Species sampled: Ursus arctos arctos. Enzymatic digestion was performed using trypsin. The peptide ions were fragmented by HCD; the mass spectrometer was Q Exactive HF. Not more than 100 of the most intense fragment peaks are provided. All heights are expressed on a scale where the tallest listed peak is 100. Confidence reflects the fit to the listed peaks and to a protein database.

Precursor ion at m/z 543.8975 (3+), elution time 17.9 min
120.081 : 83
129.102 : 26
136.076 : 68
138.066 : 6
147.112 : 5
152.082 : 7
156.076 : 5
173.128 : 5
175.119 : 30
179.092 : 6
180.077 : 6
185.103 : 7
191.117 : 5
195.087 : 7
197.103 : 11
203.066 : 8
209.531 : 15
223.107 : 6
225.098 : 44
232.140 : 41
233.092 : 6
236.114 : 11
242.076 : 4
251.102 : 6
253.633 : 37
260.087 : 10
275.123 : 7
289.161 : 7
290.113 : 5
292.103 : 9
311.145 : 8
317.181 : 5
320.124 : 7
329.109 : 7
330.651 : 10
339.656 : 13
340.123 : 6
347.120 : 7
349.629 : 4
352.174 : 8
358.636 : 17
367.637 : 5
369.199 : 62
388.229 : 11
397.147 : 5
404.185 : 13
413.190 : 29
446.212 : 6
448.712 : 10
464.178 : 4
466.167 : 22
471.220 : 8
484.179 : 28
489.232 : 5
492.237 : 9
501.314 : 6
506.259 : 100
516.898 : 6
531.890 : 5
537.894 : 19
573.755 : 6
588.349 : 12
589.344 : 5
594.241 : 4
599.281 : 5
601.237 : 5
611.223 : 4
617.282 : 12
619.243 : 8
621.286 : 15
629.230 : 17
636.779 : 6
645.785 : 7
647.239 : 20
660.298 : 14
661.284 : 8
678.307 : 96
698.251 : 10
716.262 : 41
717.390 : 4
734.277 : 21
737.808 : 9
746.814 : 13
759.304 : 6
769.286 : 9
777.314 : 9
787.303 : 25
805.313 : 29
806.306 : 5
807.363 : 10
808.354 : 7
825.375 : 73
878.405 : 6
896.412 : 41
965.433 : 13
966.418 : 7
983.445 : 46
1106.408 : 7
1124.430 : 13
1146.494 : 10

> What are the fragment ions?
* 175.119 = y1
* 232.140 = y2
* 369.199 = y3
* 185.103 = y3++
* 506.259 = y4
* 253.633 = y4++
* 621.286 = y5
* 311.145 = y5++
* 678.307 = y6
* 339.656 = y6++
* 825.375 = y7
* 413.190 = y7++
* 896.412 = y8
* 448.712 = y8++
* 983.445 = y9
* 573.755 = y10++
* 645.785 = y12++
* 746.814 = y14++
* 225.098 = b2
* 340.123 = b3
* 397.147 = b4
* 484.179 = b5
* 647.239 = b6
* 734.277 = b7
* 367.637 = b7++
* 805.313 = b8
* 1124.430 = b11
* 352.174 = y3-NH3
* 489.232 = y4-NH3
* 660.298 = y6-H2O
* 661.284 = y6-NH3
* 330.651 = y6-H2O++
* 807.363 = y7-H2O
* 808.354 = y7-NH3
* 404.185 = y7-H2O++
* 878.405 = y8-H2O
* 965.433 = y9-H2O
* 966.418 = y9-NH3
* 636.779 = y12-H2O++
* 737.808 = y14-H2O++
* 466.167 = b5-H2O
* 629.230 = b6-H2O
* 716.262 = b7-H2O
* 358.636 = b7-H2O++
* 787.303 = b8-H2O
* 1106.408 = b11-H2O
* 197.103 = a2
* 619.243 = a6
* 777.314 = a8
* 537.894 = precursor-H2O+++
* 195.087 = int(HG)
* 203.066 = int(SD)
* 223.107 = int(SY-CO)
* 233.092 = int(SY-H2O)
* 242.076 = int(SDG-H2O)
* 251.102 = int(SY)
* 260.087 = int(SDG)
* 275.123 = int(HH)
* 320.124 = int(FGD)
* 347.120 = int(SDGS)
* 120.081 = imm(F)
* 136.076 = imm(Y)

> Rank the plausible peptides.
HSDGSYSAFGDHHGR
Certainty: high, 99%
Alternative assignments: none

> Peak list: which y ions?
y1, y2, y3, y4, y5, y6, y7, y8, y9, y10, y12 and y14.

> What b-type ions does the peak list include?
b2, b3, b4, b5, b6, b7, b8 and b11.

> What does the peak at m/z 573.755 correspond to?
m/z 573.755: y10++, the last 10 residues (YSAFGDHHGR), charge 2+.

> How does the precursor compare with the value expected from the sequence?
Error -0.6 ppm vs. calculated m/z 543.8978.